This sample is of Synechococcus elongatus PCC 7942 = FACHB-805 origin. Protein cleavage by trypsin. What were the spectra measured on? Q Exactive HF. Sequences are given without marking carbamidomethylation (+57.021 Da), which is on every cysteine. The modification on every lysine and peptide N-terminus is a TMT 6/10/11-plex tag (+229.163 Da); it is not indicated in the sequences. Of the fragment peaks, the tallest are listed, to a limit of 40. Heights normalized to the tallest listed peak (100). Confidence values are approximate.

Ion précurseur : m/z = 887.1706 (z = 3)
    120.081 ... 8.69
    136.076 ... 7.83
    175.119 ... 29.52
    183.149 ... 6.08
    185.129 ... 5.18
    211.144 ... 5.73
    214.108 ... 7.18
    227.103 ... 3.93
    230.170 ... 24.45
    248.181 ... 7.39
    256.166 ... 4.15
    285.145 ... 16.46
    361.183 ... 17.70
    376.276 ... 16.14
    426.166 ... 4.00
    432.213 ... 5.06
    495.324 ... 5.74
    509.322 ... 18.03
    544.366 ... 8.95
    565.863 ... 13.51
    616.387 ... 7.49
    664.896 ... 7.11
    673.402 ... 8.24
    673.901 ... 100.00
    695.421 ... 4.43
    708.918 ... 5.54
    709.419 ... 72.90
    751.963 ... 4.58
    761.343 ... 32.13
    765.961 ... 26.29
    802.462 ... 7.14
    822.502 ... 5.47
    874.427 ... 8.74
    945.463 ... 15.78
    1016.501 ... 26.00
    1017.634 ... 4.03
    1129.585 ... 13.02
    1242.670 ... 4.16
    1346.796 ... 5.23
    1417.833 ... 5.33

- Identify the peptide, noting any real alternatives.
  KTLSELTDALIAALPSTDADR
Estimated confidence: very strong

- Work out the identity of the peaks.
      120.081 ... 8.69 [none]
    136.076 ... 7.83 [none]
    175.119 ... 29.52 [y1]
    183.149 ... 6.08 [LP-CO internal]
    185.129 ... 5.18 [AL internal]
    211.144 ... 5.73 [LP internal]
    214.108 ... 7.18 [none]
    227.103 ... 3.93 [none]
    230.170 ... 24.45 [tag ion]
    248.181 ... 7.39 [none]
    256.166 ... 4.15 [IAA internal]
    285.145 ... 16.46 [none]
    361.183 ... 17.70 [y3]
    376.276 ... 16.14 [none]
    426.166 ... 4.00 [none]
    432.213 ... 5.06 [none]
    495.324 ... 5.74 [none]
    509.322 ... 18.03 [b5++]
    544.366 ... 8.95 [none]
    565.863 ... 13.51 [b6++]
    616.387 ... 7.49 [b7++]
    664.896 ... 7.11 [b8-H2O++]
    673.402 ... 8.24 [none]
    673.901 ... 100.00 [b8++]
    695.421 ... 4.43 [none]
    708.918 ... 5.54 [none]
    709.419 ... 72.90 [b9++]
    751.963 ... 4.58 [none]
    761.343 ... 32.13 [y7]
    765.961 ... 26.29 [b10++]
    802.462 ... 7.14 [none]
    822.502 ... 5.47 [b11++]
    874.427 ... 8.74 [y8]
    945.463 ... 15.78 [y9]
    1016.501 ... 26.00 [y10]
    1017.634 ... 4.03 [b5]
    1129.585 ... 13.02 [y11]
    1242.670 ... 4.16 [y12]
    1346.796 ... 5.23 [b8]
    1417.833 ... 5.33 [b9]